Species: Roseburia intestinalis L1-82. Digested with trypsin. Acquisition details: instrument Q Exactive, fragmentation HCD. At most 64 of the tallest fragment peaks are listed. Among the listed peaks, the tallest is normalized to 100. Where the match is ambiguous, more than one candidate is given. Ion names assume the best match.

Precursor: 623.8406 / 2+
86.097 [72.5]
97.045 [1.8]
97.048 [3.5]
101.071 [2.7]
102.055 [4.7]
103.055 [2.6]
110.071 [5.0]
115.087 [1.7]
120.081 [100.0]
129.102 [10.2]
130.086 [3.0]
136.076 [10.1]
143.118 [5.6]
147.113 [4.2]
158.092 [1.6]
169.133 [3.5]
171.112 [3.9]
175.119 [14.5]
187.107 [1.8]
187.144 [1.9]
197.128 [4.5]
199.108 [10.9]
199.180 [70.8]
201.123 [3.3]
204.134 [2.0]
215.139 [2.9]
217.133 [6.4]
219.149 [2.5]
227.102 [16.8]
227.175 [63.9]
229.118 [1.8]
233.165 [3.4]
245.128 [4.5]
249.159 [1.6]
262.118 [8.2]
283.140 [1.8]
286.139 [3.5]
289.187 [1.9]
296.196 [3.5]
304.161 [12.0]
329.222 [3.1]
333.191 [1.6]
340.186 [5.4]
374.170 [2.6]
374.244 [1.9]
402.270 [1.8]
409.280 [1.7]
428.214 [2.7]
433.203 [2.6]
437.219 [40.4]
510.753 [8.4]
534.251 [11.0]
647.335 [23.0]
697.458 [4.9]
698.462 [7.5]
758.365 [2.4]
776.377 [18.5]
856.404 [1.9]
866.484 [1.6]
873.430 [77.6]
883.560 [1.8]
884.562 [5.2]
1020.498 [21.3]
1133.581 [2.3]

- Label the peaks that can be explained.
  y1 +R	175.119
y2 +E	304.161
y3 +E	433.203
y4 +T	534.251
y5 +L	647.335
y6 +E	776.377
y7 +P	873.430
y7 2+	437.219
y8 +F	1020.498
y8 2+	510.753
y9 +L	1133.581
b2 +LL	227.175
b3 +F	374.244
y1-NH3	158.092
y6-H2O	758.365
y7-NH3	856.404
y7-H2O 2+	428.214
a2	199.180
internal LT-CO	187.144
internal LT-H2O	197.128
internal PE-CO	199.108
internal LT	215.139
internal FP-CO	217.133
internal PE	227.102
internal FP	245.128
internal PEL	340.186
internal FPE	374.170
L/I immonium	86.097
E immonium	102.055
F immonium	120.081

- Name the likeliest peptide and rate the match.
  LLFPELTEER, 99%
Another precursor seems to contribute: GGFVSVPVVLAAK (2+), giving y1 147.113, b3 262.118, y3 289.187, y4 402.270, y7 697.458, y9 883.560